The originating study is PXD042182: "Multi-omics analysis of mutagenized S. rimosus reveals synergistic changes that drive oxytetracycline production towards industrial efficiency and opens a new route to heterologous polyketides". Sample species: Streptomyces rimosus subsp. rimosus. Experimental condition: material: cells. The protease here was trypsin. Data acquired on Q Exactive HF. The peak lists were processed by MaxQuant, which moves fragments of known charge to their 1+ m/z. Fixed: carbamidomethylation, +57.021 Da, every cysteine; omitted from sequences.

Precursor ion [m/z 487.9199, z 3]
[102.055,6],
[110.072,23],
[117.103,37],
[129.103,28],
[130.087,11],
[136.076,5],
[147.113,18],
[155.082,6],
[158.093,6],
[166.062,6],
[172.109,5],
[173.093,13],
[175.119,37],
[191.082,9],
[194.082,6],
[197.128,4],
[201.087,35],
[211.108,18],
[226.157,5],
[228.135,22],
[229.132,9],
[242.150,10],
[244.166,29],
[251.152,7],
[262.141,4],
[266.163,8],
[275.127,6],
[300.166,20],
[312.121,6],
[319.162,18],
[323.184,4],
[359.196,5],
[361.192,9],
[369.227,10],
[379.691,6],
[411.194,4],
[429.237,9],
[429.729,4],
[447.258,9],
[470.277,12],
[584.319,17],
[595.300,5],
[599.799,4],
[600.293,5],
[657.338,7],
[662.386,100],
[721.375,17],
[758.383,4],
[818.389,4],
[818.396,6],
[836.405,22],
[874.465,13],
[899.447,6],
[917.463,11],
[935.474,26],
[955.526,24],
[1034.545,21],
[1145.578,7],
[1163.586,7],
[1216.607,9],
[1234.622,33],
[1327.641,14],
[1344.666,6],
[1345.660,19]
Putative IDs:
- VQAEVVDHHKGDK [0.99]
Elemental formula: C62H100N20O21
Precursor mass error: +0.5 ppm
Backbone bonds with an ion: 11 of 12
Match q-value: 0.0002
Protein: Large ribosomal subunit protein bL21 (rplU, A0ABY3Z751)
Precursor neutral mass: 1460.738 Da
Ions assigned: 102.055: immonium E; 110.072: immonium H; 129.103: y1-H2O; 130.087: y1-NH3; 147.113: y1; 211.108: b2-NH3; 228.135: b2; 262.141: y2; 319.162: y3; 323.184: int HKG; 361.192: y6++; 411.194: b4-NH3; 447.258: y4; 584.319: y5; 721.375: y6; 818.389: y7-H2O; 836.405: y7; 917.463: y8-H2O; 935.474: y8; 1034.545: y9; 1145.578: y10-H2O; 1163.586: y10; 1216.607: y11-H2O; 1234.622: y11; 1344.666: y12-H2O; 1345.660: y12-NH3